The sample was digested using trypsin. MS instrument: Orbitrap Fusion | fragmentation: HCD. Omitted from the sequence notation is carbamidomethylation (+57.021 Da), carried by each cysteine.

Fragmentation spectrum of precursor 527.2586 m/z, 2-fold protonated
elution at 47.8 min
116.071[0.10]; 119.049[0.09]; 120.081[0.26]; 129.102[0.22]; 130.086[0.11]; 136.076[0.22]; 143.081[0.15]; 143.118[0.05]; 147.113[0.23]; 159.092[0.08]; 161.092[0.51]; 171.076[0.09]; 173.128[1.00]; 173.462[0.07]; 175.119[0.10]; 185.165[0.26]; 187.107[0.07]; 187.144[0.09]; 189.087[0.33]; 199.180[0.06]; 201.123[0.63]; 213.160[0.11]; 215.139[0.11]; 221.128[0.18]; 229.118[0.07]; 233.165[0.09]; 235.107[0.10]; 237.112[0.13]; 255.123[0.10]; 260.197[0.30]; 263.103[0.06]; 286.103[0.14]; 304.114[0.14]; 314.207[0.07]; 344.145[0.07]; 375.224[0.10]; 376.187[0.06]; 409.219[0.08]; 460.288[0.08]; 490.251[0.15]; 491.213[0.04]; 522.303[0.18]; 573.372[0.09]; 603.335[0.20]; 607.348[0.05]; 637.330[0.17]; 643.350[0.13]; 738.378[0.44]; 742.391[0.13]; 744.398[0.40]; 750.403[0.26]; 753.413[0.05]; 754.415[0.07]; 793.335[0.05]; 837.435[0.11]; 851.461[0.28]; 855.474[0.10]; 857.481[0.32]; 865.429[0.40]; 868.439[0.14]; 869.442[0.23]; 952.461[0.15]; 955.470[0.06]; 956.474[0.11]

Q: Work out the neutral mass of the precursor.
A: Taking the proton mass 1.00728 off the m/z and then multiplying by 2 gives 1052.503 Da.

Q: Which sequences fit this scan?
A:
1. TSDFLDDLK (confidence 99%)

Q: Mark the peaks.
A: 147.11: y1; 260.20: y2; 375.22: y3; 490.25: y4; 603.34: y5; 750.40: y6; 865.43: y7; 952.46: y8; 189.09: b2; 304.11: b3; 129.10: y1-H2O; 130.09: y1-NH3; 171.08: b2-H2O; 286.10: b3-H2O; 161.09: a2; 344.15: int(LDD); 376.19: int(DFL); 491.21: int(DFLD); 120.08: imm(F)

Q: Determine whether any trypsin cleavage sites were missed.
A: Count: 0.